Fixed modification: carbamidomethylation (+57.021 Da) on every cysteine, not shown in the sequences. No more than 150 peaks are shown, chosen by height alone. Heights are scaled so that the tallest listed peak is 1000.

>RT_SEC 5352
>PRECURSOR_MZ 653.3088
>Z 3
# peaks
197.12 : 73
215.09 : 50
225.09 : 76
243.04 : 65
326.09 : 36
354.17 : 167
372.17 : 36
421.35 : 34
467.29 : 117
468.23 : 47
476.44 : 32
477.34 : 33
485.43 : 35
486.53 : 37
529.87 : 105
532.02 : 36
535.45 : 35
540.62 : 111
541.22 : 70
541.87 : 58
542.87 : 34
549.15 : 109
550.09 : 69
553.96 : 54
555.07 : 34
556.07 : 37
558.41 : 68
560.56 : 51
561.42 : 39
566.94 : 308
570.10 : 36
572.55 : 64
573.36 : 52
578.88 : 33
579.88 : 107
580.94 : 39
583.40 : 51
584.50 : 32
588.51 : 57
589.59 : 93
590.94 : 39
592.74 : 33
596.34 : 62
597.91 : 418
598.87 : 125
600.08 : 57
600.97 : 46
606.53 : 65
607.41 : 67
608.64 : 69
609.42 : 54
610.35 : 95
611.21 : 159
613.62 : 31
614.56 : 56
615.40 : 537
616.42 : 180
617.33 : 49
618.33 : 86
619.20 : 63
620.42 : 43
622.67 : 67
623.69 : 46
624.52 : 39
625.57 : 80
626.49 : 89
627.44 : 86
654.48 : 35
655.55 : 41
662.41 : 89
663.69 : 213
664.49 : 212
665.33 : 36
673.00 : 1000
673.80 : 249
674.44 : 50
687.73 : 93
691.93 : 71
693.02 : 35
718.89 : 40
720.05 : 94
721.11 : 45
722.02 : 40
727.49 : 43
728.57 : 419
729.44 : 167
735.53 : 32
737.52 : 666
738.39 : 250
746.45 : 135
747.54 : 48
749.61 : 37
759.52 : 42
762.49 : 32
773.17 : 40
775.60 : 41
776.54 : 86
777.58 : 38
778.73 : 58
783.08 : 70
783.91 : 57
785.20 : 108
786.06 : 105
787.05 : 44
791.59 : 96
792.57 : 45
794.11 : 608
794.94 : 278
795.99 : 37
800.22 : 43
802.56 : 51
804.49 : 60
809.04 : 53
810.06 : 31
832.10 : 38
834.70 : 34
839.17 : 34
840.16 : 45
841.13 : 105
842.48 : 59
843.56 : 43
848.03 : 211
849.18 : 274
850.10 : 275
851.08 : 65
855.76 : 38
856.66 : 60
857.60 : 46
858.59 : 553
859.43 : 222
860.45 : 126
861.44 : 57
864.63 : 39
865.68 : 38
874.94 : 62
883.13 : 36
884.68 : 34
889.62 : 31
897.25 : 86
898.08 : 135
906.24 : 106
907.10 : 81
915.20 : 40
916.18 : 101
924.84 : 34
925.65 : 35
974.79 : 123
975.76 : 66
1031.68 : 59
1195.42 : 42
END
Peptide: EIELEDAFENMGAQLVK with a sodium ion in place of a proton (+21.982 Da) (unlocalised) 0.90
Peak identities:
ion	m/z
y(12) 2+	673.00
y(13) 2+	737.52
y(14) 2+	794.11
y(15) 2+	858.59
y(6)	615.40
y(7)-H2O or y(13)-H2O 2+	728.57
b(10)-H2O 2+	597.91
b(15)-H2O 2+	848.03
y(6) iso1	616.42
b(3)-H2O	354.17
y(7)	746.45
b(4)-H2O	467.29
y(10) 2+	579.88
b(14)-H2O 2+	791.59
y(5)	558.41
y(7) iso1	747.54
b(4)-H2O iso1	468.23
b(3)	372.17

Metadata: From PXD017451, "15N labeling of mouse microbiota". The digest was prepared with trypsin. Fragment spectra were generated by CID and measured on LTQ Orbitrap Elite. The fragment scans are low resolution (about ±0.5 m/z).